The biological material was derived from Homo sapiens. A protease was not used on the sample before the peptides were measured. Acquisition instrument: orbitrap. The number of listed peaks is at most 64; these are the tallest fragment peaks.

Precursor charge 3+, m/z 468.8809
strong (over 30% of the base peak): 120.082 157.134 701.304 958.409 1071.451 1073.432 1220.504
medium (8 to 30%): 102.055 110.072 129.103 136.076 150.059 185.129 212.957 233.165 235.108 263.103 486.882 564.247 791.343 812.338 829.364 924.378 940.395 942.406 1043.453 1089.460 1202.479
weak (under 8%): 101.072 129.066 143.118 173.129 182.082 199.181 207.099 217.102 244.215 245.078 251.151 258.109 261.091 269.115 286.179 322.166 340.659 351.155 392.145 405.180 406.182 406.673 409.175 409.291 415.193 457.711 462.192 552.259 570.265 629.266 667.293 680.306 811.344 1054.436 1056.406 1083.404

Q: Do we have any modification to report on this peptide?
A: No modification to report.

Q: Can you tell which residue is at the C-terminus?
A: Methionine, written M.

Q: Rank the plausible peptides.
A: ALFDEQHREEM 99%

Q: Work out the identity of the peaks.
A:
101.072 Q immonium
102.055 E immonium
110.072 H immonium
120.082 F immonium
150.059 y1
157.134 a2
185.129 b2
235.108 int FD-CO
245.078 int DE
258.109 int EQ
261.091 y2-H2O
263.103 int FD
351.155 y5++
392.145 int FDE
406.182 y6-H2O++
406.673 y6-NH3++
415.193 int REE
564.247 y4
667.293 y10++
701.304 y5
811.344 y6-H2O
812.338 y6-NH3
829.364 y6
940.395 y7-H2O
958.409 y7
1056.406 y8-NH3
1073.432 y8
1202.479 y9-H2O
1220.504 y9

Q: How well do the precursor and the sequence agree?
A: Against the calculated m/z of 468.8786, the error is +4.9 ppm.

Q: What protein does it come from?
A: Transcription initiation factor TFIID subunit 1 (TAF1, P21675), residues 1231 to 1241.